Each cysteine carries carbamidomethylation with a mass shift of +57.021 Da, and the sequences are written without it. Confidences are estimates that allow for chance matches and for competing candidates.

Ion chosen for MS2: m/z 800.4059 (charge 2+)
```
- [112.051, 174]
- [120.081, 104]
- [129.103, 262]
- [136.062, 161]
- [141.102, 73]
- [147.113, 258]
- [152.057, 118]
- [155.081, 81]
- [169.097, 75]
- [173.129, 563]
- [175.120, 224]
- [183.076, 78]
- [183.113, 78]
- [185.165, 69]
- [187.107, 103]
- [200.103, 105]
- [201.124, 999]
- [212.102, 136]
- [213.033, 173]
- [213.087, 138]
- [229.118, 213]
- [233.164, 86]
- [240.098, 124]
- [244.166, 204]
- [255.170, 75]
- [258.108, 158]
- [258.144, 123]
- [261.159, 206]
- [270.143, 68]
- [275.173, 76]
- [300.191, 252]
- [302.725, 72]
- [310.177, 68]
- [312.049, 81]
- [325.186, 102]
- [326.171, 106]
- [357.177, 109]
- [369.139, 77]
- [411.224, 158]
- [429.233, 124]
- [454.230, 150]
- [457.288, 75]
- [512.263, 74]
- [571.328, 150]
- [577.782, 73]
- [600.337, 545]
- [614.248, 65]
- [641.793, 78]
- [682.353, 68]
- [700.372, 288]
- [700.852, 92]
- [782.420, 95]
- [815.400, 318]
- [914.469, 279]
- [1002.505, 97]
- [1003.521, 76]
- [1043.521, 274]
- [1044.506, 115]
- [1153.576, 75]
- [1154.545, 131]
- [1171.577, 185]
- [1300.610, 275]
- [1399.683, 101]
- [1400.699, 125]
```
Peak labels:
  147.113 y1+
  244.166 y2+
  457.288 y4+
  571.328 y5+
  700.372 y6+
  815.400 y7+
  914.469 y8+
  1043.521 y9+
  1171.577 y10+
  1300.610 y11+
  1399.683 y12+
  201.124 b2+
  300.191 b3+
  429.233 b4+
  129.103 y1-H2O+
  1154.545 y10-NH3+
  183.113 b2-H2O+
  411.224 b4-H2O+
  173.129 a2+
  229.118 internal-VE
  240.098 internal-EQ-H2O
  258.108 internal-EQ
  357.177 internal-VEQ
Candidates, best first:
1) SLVEQEVDENGRPK (very strong)
PTMs: none; Molecular formula: C66H110N20O26; Mass error: +4.5 ppm; Explained intensity: 54%; Backbone bonds with an ion: 11 of 13; Organism: Caenorhabditis elegans; Stretches of unproven order: S1-L2, G11-R12

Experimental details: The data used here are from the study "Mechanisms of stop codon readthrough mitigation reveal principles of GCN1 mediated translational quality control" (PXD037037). The study's record names Caenorhabditis elegans and Homo sapiens. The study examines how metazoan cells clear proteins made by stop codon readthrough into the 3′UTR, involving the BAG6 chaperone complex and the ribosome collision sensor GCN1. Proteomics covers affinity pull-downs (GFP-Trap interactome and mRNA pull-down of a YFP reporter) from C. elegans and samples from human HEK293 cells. Cleaved with trypsin. Recorded with HCD fragmentation (instrument: Q Exactive HF).